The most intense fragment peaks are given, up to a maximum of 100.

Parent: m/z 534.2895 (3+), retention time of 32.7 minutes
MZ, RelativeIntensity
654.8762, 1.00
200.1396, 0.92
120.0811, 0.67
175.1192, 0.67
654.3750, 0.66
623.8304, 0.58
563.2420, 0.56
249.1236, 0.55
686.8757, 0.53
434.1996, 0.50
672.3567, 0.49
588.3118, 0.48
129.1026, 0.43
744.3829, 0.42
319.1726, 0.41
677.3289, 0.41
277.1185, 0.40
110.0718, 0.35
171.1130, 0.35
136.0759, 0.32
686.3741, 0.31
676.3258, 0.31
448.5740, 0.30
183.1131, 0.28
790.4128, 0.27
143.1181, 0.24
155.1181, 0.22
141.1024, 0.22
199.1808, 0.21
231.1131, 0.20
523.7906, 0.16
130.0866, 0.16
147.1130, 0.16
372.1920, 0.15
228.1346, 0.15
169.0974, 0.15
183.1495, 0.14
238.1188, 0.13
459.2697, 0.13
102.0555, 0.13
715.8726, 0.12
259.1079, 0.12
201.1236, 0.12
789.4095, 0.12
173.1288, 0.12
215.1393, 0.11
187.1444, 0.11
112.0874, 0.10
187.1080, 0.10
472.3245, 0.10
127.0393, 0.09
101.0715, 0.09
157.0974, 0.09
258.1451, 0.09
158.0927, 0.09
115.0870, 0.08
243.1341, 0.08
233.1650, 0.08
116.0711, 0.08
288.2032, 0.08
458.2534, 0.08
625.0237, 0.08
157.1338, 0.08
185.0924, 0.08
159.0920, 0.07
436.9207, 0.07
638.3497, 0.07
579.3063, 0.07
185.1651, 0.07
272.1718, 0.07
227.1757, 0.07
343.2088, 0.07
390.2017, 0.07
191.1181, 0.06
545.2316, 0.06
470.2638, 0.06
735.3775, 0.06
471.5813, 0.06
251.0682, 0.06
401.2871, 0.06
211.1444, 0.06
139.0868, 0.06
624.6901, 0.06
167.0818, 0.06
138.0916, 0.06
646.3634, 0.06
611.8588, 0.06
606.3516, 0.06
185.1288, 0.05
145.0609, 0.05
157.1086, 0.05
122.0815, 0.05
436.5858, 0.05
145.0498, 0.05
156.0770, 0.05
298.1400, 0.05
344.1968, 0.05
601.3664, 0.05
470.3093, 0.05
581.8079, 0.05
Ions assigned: {"120.08": "Imm-F", "175.12": "y1", "623.83": "y11++", "672.36": "y12++", "588.31": "y10++", "744.38": "y14++", "171.11": "b2", "686.37": "y6-NH3", "448.57": "y12+++", "143.12": "a2", "523.79": "y9++", "459.27": "y8++", "102.06": "Imm-E", "715.87": "y13++", "112.09": "Imm-R-NH3", "258.15": "b3", "158.09": "y1-NH3", "458.25": "internal-FGRP", "579.31": "y10-H2O++", "343.21": "y3", "735.38": "y14-H2O++", "157.11": "y1-H2O", "298.14": "internal-PAQ(deam)"}
Likeliest peptide: LGSPAQ(deam)ELTFGRPAR
How sure: confident, 99%
Modified residues: deamidation on Q6 | Theoretical neutral mass: 1599.8369 Da | Organism: Triticum aestivum | Measured neutral mass: 1599.847 Da | Stretches of unproven order: L8-R12, P13-A14

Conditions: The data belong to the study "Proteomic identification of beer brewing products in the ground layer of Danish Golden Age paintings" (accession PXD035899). Sample conditions: material: painting ground layer (canvas). Enzymatic digestion was performed using trypsin. Spectra from Q Exactive HF, fragmentation method HCD.